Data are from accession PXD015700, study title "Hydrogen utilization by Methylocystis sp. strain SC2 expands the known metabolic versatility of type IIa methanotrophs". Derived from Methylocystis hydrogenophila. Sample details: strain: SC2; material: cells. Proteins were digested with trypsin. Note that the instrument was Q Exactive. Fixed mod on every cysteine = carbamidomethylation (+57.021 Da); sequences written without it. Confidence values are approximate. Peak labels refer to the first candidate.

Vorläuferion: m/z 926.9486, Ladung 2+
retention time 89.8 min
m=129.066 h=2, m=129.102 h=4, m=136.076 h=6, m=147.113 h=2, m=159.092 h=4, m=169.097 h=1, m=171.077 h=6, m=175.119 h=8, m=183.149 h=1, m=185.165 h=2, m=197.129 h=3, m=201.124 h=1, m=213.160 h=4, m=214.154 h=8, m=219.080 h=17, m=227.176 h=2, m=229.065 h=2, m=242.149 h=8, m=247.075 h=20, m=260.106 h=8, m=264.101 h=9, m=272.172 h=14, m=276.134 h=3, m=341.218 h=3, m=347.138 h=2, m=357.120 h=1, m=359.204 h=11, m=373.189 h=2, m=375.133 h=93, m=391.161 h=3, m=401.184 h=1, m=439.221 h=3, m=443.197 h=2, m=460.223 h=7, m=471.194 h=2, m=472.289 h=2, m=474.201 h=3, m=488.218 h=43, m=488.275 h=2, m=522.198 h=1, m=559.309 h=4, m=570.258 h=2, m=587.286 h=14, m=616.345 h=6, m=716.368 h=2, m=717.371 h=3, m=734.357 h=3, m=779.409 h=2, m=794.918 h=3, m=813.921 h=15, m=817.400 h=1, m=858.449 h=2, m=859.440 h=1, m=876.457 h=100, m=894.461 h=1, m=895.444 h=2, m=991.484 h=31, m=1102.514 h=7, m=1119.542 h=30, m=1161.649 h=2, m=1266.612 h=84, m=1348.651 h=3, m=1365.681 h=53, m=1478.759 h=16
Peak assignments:
y8	876.457
b3	375.133
y11	1266.612
y12	1365.681
b4	488.218
y9	991.484
y10	1119.542
b2	247.075
a2	219.080
y13	1478.759
b5	587.286
y2	272.172
y3	359.204
MQ internal	260.106
QI internal	242.149
y1	175.119
QI-CO internal	214.154
a4	460.223
y10-NH3	1102.514
y6	616.345
Imm-Y	136.076
IV internal	213.160
y12-NH3	1348.651
b6	734.357
QIV internal	341.218
FQD internal	391.161
FQ internal	276.134
b4-NH3	471.194
IV-CO internal	185.165
MQI internal	373.189
y7	779.409
b2-H2O	229.065
a3	347.138
y4	472.289
y8-H2O	858.449
b5-NH3	570.258
SL internal	201.124
b3-H2O	357.120
ID: DMQIVFQDPYGSLSPR
Posterior probability: 0.99
Mods: none
Molecular formula: C82H125N21O26S
Calculated monoisotopic mass: 1851.8825 Da
Mass error: +0.1 ppm
Share of listed intensity explained: 89%
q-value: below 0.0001
Precursor neutral mass: 1851.883 Da
Residues whose order the peaks leave open: D1-M2, G11-S12